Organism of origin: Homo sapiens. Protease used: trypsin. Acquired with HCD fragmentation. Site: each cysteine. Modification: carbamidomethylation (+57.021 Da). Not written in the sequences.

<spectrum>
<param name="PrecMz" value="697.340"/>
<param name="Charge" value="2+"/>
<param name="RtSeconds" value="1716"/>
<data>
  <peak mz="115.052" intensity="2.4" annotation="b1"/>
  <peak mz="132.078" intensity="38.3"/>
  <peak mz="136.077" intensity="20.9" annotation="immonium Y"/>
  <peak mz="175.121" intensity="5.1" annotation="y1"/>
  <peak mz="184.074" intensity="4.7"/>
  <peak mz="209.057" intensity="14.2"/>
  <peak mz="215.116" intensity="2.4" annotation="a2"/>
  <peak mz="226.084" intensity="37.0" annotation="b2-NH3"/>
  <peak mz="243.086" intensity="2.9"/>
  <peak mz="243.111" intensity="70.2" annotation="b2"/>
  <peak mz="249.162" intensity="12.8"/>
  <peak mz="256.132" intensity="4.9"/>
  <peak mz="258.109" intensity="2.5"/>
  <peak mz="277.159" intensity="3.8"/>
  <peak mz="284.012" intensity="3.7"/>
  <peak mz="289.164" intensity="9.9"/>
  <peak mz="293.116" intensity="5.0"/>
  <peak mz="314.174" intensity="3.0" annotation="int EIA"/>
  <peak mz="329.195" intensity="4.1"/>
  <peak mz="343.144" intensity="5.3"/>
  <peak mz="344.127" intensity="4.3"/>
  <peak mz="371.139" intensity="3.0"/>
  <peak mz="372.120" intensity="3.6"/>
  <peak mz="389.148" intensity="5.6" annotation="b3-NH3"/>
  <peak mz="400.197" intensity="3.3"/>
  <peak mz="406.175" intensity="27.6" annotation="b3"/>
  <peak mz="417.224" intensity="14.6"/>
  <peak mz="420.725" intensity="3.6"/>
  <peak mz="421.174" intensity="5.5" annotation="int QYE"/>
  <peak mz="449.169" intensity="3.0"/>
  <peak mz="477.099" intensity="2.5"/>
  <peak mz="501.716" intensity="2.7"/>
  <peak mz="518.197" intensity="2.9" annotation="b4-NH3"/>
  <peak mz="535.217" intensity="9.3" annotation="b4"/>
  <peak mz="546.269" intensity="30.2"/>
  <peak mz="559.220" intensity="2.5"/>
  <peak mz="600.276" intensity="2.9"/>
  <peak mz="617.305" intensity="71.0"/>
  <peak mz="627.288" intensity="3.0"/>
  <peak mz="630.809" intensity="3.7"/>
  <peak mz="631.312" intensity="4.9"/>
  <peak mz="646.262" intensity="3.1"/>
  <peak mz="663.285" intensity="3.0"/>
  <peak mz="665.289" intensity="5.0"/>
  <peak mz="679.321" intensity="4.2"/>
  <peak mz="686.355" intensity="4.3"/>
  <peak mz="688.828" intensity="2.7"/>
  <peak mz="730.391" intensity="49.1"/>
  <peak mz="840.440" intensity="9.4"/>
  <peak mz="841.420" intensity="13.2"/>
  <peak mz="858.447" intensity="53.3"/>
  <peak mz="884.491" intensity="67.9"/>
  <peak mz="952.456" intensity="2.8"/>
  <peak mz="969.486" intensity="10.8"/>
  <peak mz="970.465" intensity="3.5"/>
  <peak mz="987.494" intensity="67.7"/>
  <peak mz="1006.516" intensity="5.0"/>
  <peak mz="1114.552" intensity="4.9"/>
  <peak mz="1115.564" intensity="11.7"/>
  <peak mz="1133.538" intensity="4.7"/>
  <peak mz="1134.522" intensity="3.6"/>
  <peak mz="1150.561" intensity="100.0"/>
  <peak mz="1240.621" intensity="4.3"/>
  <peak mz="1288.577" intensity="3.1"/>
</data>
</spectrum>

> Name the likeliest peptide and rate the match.
* [Carbamyl]-AQYEEIAQRSR: probable, 85%

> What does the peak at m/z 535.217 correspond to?
For m/z 535.217, the assignment is b4: the first 4 residues (AQYE), charge 1+.

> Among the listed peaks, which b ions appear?
b1, b2, b3 and b4.

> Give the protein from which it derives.
Keratin, type II cytoskeletal 6A (KRT6A, P02538), residues 339 to 349 (shared; other genes: 2).